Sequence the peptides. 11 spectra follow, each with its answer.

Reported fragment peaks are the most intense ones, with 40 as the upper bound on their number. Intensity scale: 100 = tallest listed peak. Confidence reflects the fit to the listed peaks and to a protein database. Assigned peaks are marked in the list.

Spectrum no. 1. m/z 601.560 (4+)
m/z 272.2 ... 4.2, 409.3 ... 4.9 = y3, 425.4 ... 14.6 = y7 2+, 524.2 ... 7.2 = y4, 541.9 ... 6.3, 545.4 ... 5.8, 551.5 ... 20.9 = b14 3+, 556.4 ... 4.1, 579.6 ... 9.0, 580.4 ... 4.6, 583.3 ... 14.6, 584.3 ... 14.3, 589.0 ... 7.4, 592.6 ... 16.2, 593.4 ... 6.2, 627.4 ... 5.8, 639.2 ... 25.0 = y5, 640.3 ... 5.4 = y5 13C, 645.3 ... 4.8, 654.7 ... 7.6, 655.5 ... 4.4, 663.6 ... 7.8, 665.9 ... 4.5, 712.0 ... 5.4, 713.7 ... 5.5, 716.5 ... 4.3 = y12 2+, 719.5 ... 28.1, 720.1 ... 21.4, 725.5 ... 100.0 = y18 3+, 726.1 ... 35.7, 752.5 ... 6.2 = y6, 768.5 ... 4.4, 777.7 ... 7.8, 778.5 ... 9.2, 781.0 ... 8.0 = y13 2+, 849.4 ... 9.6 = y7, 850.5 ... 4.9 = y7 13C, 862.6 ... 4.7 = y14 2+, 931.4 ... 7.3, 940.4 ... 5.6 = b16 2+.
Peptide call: TKPDHTYEIIKDLPIDDFSR (prob. 0.99)

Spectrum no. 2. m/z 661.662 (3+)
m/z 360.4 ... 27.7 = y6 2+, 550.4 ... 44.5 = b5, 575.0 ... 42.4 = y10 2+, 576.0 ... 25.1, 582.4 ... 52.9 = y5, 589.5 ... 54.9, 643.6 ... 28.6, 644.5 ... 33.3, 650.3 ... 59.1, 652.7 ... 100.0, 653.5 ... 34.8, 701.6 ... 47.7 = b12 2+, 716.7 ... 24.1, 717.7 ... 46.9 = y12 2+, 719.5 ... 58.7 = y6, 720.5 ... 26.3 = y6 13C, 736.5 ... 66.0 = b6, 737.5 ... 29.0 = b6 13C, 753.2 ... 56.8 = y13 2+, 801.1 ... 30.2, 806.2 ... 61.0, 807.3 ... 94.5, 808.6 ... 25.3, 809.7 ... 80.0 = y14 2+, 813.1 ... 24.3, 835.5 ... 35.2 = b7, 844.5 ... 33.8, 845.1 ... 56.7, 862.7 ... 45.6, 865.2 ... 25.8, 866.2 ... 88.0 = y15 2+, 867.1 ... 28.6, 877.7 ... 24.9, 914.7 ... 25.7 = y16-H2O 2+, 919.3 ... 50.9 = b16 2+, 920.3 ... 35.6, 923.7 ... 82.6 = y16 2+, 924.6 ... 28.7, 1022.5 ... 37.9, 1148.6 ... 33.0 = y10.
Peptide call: HDILAWVNDSIHTNYGK (prob. 0.99)

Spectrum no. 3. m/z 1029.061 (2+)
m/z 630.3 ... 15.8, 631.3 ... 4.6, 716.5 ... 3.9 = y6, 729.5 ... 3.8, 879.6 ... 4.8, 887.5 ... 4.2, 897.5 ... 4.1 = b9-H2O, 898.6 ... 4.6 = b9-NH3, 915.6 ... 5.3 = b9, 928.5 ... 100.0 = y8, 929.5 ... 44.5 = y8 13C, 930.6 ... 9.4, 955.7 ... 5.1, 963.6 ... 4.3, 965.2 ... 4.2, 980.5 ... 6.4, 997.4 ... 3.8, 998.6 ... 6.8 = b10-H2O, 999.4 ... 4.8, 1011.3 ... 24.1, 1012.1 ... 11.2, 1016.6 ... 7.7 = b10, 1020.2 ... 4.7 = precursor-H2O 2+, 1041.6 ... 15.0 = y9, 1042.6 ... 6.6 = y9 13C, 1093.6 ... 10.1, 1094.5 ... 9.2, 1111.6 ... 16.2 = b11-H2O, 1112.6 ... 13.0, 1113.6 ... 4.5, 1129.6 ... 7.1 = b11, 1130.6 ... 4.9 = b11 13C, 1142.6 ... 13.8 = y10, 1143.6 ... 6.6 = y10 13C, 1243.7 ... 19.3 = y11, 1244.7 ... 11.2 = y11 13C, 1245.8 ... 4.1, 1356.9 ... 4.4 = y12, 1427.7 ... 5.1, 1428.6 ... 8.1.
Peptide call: LGLSENSLTTLPDTLQNLK (prob. 0.90)

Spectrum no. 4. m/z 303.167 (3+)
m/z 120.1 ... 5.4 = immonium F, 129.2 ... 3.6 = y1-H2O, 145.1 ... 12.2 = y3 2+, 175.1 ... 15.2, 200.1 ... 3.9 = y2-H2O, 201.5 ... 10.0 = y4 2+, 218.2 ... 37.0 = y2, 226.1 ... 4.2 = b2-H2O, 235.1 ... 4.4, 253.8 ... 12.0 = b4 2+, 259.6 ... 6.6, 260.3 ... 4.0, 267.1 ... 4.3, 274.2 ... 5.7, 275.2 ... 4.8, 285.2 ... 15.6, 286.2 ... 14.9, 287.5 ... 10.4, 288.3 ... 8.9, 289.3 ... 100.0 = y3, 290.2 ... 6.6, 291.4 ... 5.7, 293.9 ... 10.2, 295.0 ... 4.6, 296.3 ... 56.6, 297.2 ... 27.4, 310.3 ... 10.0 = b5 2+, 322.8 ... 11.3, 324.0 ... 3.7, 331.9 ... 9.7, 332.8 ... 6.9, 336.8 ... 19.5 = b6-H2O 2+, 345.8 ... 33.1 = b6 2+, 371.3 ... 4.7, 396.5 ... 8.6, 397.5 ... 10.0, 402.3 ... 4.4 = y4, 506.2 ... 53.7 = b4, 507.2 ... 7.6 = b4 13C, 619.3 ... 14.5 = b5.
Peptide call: DKFDLAAK (prob. 0.99)
Source protein: Uncharacterized protein (A0A8W8J9E9)
Organism: Magallana gigas

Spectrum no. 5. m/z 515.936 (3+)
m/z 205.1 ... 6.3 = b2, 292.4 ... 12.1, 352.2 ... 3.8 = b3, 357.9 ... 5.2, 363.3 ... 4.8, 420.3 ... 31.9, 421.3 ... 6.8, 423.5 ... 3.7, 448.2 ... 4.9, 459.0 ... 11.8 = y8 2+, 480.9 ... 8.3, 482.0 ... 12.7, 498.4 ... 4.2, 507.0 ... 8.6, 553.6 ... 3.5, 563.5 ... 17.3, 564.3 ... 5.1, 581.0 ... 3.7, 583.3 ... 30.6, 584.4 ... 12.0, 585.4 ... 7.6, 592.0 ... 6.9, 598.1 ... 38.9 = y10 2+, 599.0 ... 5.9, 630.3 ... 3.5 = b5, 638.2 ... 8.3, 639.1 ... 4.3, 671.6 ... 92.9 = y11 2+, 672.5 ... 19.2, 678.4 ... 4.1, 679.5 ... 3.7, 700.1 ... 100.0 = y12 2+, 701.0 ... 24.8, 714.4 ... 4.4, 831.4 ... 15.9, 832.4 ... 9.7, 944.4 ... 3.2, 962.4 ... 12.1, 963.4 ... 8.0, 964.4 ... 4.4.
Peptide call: FGFYDVEQSVVKK (prob. 0.90)

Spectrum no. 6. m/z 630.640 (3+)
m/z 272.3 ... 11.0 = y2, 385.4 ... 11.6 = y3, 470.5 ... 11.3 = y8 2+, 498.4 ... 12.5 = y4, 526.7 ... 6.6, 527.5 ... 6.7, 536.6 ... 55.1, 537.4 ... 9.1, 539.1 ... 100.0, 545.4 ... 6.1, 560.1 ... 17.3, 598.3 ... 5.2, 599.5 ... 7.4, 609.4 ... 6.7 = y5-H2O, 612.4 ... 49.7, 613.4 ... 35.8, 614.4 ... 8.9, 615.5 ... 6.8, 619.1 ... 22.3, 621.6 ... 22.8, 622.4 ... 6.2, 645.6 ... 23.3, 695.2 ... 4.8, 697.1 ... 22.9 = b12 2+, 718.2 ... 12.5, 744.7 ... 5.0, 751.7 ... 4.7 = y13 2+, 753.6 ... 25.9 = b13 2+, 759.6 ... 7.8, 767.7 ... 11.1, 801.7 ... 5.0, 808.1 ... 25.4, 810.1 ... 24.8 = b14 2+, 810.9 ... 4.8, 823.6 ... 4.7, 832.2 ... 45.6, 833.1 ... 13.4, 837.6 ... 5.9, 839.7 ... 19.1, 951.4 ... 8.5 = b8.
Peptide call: FLQMSNDDPSQELIPR (prob. 0.90)
Source protein: 2-oxoglutarate dehydrogenase, mitochondrial (A0A8W8HM46)
Organism: Magallana gigas

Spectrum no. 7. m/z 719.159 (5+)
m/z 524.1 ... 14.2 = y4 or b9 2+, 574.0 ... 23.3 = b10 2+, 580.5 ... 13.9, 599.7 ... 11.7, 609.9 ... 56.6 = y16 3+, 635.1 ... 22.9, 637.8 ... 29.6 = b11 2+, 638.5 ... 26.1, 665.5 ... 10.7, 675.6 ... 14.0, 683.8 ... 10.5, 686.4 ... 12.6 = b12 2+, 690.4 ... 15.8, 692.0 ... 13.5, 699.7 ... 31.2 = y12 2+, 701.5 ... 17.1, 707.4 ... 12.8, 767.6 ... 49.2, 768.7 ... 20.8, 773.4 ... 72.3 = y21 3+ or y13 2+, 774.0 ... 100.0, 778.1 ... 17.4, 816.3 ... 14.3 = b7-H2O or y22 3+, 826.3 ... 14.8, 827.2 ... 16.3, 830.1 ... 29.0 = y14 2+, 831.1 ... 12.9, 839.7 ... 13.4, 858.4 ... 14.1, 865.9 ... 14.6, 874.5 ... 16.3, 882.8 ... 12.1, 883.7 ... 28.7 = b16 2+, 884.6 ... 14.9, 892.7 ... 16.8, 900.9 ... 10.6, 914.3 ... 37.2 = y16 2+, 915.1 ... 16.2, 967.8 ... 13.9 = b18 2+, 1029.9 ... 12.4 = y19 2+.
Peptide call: LDPHQWGVNVQPYSGSPANFEAFTALLKPHDR (prob. 0.90)

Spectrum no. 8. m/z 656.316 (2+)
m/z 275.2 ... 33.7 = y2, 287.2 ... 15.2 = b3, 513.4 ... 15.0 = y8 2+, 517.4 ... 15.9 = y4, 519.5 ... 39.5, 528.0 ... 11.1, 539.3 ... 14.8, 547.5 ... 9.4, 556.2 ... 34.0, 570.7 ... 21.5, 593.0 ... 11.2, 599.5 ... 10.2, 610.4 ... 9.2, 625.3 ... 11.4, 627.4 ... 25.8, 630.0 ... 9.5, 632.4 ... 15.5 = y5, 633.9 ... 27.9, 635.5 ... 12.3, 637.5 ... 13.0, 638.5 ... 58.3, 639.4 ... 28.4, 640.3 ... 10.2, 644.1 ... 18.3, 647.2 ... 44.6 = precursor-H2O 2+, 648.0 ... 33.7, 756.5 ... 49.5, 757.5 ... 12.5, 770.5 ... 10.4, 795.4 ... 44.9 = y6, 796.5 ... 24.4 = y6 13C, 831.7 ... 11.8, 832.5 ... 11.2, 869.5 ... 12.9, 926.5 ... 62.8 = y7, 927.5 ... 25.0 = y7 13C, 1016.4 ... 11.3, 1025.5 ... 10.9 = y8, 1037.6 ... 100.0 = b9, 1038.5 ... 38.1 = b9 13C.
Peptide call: GNDVMYDLEKK (prob. 0.99)

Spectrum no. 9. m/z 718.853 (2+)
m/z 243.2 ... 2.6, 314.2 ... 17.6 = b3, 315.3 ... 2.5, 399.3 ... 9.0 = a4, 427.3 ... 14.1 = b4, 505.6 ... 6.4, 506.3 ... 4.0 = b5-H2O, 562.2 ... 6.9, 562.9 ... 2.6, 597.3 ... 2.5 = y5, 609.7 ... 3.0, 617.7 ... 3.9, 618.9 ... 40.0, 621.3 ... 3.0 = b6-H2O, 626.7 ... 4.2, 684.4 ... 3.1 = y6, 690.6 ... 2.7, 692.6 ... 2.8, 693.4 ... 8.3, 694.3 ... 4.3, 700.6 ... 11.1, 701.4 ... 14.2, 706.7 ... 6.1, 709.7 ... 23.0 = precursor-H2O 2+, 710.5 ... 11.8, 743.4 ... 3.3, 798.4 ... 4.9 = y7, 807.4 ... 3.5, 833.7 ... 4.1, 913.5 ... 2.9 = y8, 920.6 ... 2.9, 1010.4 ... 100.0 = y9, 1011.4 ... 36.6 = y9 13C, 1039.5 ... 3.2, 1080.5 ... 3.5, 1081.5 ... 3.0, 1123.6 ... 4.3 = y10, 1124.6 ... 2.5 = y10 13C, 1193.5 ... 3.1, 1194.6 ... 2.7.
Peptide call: IAEIPDNSFSSTR (prob. 0.99)

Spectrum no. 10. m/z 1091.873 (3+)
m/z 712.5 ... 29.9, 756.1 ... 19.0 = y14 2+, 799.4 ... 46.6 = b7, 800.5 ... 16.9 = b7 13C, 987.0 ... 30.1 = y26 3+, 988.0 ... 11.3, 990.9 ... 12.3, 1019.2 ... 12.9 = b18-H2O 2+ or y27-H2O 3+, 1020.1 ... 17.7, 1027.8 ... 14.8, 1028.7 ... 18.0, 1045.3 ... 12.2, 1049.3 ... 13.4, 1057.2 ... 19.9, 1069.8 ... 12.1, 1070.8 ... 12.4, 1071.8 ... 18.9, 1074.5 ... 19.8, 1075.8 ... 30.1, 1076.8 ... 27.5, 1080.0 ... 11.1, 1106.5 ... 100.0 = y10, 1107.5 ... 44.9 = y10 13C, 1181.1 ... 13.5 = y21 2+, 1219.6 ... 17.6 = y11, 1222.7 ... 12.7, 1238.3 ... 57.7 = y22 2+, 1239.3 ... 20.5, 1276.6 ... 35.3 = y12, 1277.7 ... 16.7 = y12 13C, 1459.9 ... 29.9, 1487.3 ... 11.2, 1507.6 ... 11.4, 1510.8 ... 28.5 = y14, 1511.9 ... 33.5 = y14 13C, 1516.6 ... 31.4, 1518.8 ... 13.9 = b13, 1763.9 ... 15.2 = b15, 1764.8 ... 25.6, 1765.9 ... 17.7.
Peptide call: EADRVLDNESYLLNMPHGLPSFETIEAGR (prob. 0.90)

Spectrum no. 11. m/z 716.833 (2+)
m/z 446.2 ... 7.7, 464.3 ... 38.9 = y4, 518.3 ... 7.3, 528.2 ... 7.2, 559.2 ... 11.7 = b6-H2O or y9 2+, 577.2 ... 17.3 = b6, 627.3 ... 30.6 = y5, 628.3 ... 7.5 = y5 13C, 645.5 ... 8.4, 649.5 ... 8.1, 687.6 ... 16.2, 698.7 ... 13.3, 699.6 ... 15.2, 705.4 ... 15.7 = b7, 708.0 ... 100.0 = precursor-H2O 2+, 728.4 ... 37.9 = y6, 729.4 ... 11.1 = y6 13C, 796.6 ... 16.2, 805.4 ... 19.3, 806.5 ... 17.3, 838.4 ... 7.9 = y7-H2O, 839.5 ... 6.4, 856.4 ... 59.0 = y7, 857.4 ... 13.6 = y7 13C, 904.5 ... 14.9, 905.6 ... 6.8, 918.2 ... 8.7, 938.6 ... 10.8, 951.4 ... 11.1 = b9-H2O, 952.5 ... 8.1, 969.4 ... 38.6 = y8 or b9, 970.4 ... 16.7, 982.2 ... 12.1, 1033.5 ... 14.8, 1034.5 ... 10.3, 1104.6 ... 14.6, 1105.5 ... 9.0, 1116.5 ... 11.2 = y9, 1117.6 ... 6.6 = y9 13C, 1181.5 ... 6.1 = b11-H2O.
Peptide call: GGSDFLQTYTESK (prob. 0.99)

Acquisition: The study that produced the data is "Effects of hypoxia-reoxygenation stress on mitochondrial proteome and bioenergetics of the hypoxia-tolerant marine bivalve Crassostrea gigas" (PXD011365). Species of origin: Magallana gigas. Sample details: material: gill mitochondria; extract: phosphoprotein-enriched mitochondrial proteins. Peptides were generated by digestion with trypsin. Fragment tolerance: 0.5 m/z.